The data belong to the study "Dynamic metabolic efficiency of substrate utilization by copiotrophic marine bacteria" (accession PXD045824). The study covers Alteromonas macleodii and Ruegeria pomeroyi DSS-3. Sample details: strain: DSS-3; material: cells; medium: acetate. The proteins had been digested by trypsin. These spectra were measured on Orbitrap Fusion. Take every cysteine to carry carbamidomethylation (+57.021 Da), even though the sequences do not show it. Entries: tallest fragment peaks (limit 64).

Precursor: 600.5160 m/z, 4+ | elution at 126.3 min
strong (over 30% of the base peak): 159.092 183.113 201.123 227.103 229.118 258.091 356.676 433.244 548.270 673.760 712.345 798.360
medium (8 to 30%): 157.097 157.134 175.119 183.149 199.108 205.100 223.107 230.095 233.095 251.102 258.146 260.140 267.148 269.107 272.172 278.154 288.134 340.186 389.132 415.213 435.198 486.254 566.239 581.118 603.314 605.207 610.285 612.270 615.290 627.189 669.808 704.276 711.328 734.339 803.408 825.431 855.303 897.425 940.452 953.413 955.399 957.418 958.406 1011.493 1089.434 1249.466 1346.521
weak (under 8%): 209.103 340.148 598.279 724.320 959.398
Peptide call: LDPCMSEVFTWADLPEAHMK with a sodium ion in place of a proton (+21.982 Da) (unlocalised), probability 90%
Source protein: Crotonyl-CoA reductase (ccrA, Q5LXF6)
Peak assignments: 712.345 y_6; 159.092 immonium W; 201.123 a_2; 356.676 y_6++; 229.118 b_2; 278.154 y_2; 340.186 internal-LPE; 415.213 y_3; 486.254 y_4; 435.198 internal-PEAH; 940.452 y_8; 1011.493 y_9; 825.431 y_7; 704.276 b_6; 627.189 internal-PCMSE[Cation:Na]; 566.239 internal-PEAHM; 615.290 y_5; 855.303 b_7; 389.132 internal-PCM; 724.320 y_18+++